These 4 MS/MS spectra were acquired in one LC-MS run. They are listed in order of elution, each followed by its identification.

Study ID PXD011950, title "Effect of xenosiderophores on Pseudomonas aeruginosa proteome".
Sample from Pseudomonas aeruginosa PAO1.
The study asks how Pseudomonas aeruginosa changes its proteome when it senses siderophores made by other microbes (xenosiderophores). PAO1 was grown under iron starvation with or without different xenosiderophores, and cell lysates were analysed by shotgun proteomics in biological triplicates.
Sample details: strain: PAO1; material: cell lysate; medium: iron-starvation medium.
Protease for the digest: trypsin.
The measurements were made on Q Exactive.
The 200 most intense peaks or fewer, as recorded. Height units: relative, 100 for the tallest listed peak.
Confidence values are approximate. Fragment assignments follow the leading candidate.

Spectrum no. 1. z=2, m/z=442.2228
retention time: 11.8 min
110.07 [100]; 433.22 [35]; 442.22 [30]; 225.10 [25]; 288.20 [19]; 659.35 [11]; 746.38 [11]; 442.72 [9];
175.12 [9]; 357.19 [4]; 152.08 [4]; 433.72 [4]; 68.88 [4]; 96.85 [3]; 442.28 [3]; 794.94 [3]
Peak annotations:
110.07  imm. H
433.22  precursor-H2O 2+
442.22  precursor 2+
225.10  b2
288.20  y2
659.35  y6
746.38  y7
442.72  precursor 2+ iso1
175.12  y1
433.72  precursor-H2O 2+ iso1
Call: HSGQGEIR (99%)

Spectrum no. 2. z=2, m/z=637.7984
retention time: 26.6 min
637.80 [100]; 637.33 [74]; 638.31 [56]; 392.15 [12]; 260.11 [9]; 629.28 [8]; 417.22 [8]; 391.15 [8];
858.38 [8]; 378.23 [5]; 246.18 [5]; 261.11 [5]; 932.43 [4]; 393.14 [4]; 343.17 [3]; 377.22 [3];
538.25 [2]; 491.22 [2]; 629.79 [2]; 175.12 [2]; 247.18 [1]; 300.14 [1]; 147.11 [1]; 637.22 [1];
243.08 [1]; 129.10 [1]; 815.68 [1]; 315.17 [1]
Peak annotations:
637.80  precursor 2+
629.28  precursor-NH3 2+
417.22  y3
858.38  b8
932.43  y8
343.17  b3
629.79  precursor-NH3 2+ iso1
175.12  y1
315.17  a3
Call: RGEPMTADNQR (90%)

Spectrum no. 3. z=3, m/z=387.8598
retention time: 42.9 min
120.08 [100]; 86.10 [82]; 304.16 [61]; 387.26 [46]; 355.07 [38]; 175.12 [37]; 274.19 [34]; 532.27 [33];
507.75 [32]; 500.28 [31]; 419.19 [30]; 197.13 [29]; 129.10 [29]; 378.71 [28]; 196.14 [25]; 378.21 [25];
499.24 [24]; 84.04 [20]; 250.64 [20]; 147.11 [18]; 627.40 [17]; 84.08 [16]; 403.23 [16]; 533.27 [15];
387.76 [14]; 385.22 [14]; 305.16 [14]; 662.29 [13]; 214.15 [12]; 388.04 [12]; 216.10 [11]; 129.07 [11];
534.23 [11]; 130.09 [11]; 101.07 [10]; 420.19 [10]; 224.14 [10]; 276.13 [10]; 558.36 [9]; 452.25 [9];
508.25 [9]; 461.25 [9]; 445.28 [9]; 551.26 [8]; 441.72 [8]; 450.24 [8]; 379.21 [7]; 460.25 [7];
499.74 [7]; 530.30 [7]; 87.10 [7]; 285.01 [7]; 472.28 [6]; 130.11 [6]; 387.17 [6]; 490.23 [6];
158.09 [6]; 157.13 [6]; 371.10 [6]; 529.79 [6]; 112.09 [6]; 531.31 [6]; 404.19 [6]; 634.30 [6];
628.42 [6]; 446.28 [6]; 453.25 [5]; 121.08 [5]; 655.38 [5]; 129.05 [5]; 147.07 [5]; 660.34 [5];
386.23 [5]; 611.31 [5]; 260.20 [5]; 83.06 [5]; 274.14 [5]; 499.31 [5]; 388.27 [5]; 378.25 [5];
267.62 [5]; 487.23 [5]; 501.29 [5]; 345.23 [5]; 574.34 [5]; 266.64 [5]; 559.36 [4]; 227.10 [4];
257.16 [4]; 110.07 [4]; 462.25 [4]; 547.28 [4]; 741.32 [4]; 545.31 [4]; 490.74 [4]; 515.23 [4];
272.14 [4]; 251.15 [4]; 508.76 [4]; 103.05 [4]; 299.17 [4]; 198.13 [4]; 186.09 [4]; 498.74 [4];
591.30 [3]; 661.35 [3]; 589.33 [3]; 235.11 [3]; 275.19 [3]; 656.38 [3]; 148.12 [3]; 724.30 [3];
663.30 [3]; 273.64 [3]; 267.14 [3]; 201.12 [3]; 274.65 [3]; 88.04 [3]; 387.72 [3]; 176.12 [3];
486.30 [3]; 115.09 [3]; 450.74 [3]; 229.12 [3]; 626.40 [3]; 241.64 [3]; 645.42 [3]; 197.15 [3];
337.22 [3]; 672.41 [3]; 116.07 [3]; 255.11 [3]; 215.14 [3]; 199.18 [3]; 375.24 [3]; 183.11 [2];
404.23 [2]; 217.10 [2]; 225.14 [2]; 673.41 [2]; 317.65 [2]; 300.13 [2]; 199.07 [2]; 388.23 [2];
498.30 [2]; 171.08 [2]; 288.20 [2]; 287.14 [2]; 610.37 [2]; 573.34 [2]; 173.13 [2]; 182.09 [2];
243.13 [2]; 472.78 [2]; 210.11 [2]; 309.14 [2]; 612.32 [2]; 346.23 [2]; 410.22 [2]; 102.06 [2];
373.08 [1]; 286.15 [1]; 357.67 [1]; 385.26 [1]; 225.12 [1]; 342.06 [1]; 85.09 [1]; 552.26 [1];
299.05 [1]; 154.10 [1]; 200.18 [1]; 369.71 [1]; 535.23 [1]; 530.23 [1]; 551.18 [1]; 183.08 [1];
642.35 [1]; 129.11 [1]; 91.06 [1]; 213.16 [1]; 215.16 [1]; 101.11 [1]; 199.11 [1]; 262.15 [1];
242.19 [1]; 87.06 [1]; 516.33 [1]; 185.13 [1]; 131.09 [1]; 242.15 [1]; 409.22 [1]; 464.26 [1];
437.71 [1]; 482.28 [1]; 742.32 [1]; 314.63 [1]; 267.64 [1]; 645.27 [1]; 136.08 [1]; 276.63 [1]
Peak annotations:
120.08  imm. F
175.12  y1
274.19  y2
507.75  y8 2+
500.28  y4
499.24  y8-NH3 2+
84.04  imm. E-H2O
250.64  y4 2+
403.23  y3
385.22  y3-H2O
662.29  b5
534.23  b4
101.07  imm. Q
508.25  y8 2+ iso1
441.72  y7-NH3 2+
450.24  y7 2+
499.74  y8-NH3 2+ iso1
158.09  y1-NH3
112.09  imm. R-NH3
634.30  a5
121.08  imm. F iso1
611.31  y5-NH3
267.62  b4 2+
501.29  y4 iso1
257.16  y2-NH3
251.15  y4 2+ iso1
508.76  y8 2+ iso2
498.74  y8-H2O 2+
235.11  a2
275.19  y2 iso1
663.30  b5 iso1
88.04  imm. D
176.12  y1 iso1
450.74  y7 2+ iso1
241.64  y4-H2O 2+
404.23  y3 iso1
210.11  b3 2+
102.06  imm. E
129.11  imm. R
645.27  b5-NH3
Call: FDRDQPEVR (99%)

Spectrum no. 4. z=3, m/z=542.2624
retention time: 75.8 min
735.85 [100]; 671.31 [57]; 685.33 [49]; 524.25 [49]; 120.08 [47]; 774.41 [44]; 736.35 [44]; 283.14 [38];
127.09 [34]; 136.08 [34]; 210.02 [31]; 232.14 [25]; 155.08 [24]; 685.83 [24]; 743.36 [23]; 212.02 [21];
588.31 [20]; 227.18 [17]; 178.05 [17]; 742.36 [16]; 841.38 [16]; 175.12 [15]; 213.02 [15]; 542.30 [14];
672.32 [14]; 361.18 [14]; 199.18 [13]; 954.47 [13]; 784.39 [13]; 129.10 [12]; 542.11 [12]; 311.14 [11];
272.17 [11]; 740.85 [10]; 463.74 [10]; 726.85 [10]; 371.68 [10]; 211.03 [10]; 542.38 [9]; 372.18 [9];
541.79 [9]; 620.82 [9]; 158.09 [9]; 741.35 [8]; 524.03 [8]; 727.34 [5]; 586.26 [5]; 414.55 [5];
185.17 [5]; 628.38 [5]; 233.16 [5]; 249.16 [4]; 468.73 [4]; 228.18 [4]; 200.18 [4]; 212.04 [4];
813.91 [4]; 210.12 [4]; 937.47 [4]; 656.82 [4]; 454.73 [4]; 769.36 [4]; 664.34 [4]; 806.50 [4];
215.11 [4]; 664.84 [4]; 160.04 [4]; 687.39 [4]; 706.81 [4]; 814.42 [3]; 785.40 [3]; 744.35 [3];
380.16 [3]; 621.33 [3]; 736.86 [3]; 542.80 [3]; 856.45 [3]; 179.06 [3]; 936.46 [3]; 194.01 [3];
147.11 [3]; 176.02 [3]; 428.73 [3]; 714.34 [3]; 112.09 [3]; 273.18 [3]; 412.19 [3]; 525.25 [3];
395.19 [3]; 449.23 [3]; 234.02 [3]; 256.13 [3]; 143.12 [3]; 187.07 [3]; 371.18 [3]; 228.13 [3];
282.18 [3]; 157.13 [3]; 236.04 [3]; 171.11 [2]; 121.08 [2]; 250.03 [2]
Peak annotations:
735.85  y12 2+
671.31  y5
685.33  y11 2+
524.25  y4
120.08  imm. F
736.35  y12 2+ iso1
283.14  int FY-CO
127.09  a2
136.08  imm. Y
232.14  y2
155.08  b2
685.83  y11 2+ iso1
841.38  b8
175.12  y1
672.32  y5 iso1
361.18  y3
954.47  b9
784.39  y6
311.14  int FY
726.85  y12-H2O 2+
158.09  y1-NH3
468.73  b9-H2O 2+
656.82  y10 2+
215.11  y2-NH3
785.40  y6 iso1
936.46  b9-H2O
112.09  imm. R-NH3
412.19  b8-H2O 2+
525.25  y4 iso1
256.13  b3
187.07  int GE
228.13  a3
121.08  imm. F iso1
Call: GPTGERNELFYEGR (99%)